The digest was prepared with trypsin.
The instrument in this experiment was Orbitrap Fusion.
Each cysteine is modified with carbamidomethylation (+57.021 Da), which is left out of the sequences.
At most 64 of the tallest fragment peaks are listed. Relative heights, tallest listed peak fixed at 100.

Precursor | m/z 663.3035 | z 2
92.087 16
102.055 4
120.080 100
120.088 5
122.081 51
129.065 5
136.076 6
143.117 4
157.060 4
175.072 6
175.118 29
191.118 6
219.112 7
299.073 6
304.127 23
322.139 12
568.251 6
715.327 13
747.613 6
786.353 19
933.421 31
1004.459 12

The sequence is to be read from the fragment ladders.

The precursor sits at m/z 663.3035 with charge 2+, so the neutral mass is 1324.592 Da.

The y series goes from the C-terminus, and its starting value is water plus a proton (19.018):
y1 175.118: +156.100 = R
y(n) 568.251: +393.133 = an unread stretch
y(n) 715.327: +147.076 = F
y(n) 786.353: +71.026 = A
y(n) 933.421: +147.068 = F
y(n) 1004.459: +71.038 = A
Final y -> MH+: 321.14 = an unread stretch

b fragments, read from the N-terminus, starting with one proton (1.007):
b2 175.072: +174.065 = a gap consistent with S + S
b3 322.139: +147.067 = F

Partial sequence: <174.065>FAFAF<393.133>R.

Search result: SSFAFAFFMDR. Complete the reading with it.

The gap of 174.065 is SS, calculated 174.064.
The gap of 393.133 is FMD, calculated 393.136.
Whole peptide: calculated 1324.591 Da, measured 1324.592.

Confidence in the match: 99%
Marked peaks: immonium F 120.080; b2-H2O 157.060; b2 175.072; y1 175.118; internal FA-CO 191.118; internal FA 219.112; b3-H2O 304.127; b3 322.139; y4 568.251; y5 715.327; y6 786.353; y7 933.421; y8 1004.459